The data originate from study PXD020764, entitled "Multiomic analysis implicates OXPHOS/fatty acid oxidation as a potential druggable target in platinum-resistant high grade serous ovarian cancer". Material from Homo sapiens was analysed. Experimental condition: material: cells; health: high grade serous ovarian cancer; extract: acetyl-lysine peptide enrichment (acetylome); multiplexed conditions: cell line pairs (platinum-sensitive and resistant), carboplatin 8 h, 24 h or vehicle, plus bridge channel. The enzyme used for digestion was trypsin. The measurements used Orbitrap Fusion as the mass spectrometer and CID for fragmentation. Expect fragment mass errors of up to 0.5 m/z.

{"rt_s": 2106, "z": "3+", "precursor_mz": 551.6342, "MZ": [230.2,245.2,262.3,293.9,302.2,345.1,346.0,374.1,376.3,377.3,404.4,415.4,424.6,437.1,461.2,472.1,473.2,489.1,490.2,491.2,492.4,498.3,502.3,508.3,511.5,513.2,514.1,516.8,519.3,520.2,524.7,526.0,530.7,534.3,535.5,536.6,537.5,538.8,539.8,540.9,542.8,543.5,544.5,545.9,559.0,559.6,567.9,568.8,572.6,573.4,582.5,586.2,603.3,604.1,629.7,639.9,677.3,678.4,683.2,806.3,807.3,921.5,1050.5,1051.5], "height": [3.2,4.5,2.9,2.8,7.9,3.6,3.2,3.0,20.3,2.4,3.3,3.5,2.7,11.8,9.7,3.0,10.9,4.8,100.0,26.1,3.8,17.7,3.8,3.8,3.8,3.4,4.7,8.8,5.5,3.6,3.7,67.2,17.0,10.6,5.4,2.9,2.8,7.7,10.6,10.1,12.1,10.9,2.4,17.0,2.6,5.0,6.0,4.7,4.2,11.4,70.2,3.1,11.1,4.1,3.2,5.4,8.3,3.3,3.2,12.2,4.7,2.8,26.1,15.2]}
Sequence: [+229.1629]-NK[+42.0106]YEDEINK[+229.1629] - high, 98%
Precursor mass error: -0.9 ppm; Share of listed intensity explained: 65%; Bonds covered: 7 of 8; Measured neutral mass: 1651.881 Da
What each peak is: [(376.3, "y1"), (377.3, "y1 isotope"), (461.2, "b5++"), (473.2, "y2-NH3"), (490.2, "y2"), (491.2, "y2 isotope"), (514.1, "b2"), (516.8, "b6-H2O++"), (526.0, "b6++"), (545.9, "precursor-H2O+++"), (573.4, "b7-H2O++"), (582.5, "b7++"), (603.3, "y3"), (604.1, "y3 isotope"), (677.3, "b3"), (678.4, "b3 isotope"), (806.3, "b4"), (807.3, "b4 isotope"), (921.5, "b5"), (1050.5, "b6"), (1051.5, "b6 isotope")]